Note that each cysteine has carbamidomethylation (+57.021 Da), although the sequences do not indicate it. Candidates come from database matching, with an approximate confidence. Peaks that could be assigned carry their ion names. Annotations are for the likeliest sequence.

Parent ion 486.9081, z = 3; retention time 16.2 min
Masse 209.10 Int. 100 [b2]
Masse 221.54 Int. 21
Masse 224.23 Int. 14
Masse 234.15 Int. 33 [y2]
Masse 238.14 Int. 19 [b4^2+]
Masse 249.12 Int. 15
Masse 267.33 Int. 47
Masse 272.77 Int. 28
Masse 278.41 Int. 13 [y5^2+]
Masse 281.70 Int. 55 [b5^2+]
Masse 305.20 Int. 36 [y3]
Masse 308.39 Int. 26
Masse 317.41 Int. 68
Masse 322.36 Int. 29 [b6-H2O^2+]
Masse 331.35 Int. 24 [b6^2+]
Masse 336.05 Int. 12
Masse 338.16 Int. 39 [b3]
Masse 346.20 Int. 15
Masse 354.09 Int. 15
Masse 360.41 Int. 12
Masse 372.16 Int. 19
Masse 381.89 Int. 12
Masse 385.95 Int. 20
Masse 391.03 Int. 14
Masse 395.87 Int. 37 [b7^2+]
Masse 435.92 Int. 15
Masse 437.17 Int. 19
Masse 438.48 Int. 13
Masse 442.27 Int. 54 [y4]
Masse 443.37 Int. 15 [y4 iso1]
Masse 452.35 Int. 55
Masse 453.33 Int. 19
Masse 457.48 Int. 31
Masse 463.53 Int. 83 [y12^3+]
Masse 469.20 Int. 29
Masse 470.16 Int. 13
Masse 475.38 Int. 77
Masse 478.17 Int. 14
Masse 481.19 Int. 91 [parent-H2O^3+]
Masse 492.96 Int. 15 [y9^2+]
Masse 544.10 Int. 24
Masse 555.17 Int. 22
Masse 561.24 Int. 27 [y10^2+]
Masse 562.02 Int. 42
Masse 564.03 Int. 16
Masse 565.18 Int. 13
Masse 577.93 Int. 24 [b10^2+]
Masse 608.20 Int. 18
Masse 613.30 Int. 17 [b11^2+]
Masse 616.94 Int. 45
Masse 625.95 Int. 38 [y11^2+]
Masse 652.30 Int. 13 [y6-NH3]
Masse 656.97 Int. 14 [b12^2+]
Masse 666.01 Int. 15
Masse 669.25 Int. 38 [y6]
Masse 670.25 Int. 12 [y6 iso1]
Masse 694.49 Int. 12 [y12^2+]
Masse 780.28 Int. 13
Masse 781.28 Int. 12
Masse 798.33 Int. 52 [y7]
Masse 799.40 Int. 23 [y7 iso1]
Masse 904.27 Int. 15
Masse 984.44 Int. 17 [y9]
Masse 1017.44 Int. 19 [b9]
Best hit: AHEHSVENLHASK (prob. 99%)
Mods: none; Elemental formula: C61H95N21O21; Monoisotopic mass: 1457.7011 Da; Mass error: +0.9 ppm; Explained intensity: 52%; Bonds covered: 12 of 12; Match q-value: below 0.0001; Source protein: Ferredoxin--NADP reductase 2 (yumC, O05268); Location: 191-203; Organism: Bacillus subtilis; Residues whose order the peaks leave open: none

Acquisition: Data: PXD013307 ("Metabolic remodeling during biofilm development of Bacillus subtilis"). The sample originates from Bacillus subtilis subsp. subtilis NCIB 3610 = ATCC 6051 = DSM 10. Experimental condition: strain: NCIB 3610; material: pellicle biofilm cells; time: 28 h. The digesting enzyme was trypsin. Fragmentation: HCD. MS2 resolution: low (0.5 m/z tolerance).